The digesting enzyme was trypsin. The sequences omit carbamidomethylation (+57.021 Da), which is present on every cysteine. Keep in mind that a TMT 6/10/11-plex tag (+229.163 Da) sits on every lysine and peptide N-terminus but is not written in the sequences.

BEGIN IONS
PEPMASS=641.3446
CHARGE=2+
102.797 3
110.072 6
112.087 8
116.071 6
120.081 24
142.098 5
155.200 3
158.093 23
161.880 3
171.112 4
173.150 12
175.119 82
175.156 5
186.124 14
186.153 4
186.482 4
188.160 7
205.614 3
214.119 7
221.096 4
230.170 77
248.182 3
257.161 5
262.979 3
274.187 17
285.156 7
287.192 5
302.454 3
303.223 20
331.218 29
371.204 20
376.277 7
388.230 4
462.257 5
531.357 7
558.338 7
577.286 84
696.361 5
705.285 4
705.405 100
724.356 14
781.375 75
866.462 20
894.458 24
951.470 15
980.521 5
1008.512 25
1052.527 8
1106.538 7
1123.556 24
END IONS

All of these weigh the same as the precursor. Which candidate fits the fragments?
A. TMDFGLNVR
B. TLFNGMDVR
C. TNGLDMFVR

Select A (TMDFGLNVR). Matched b and y ions: 13 for A, 7 for B and 5 for C.

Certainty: almost certain
Assignments:
ion	m/z
y1	175.119
y2	274.187
y3	388.230
y5	558.338
y6	705.405
y8	951.470
b1	331.218
b2	462.257
b3	577.286
b4	724.356
b5	781.375
b6	894.458
b7	1008.512
y1-NH3	158.093
y2-NH3	257.161
y3-NH3	371.204
a1	303.223
a4	696.361
a6	866.462
internal GL	171.112
internal NV-CO	186.124
internal NV	214.119
internal GLN	285.156
Imm-R-NH3	112.087
Imm-F	120.081
whole tag	230.170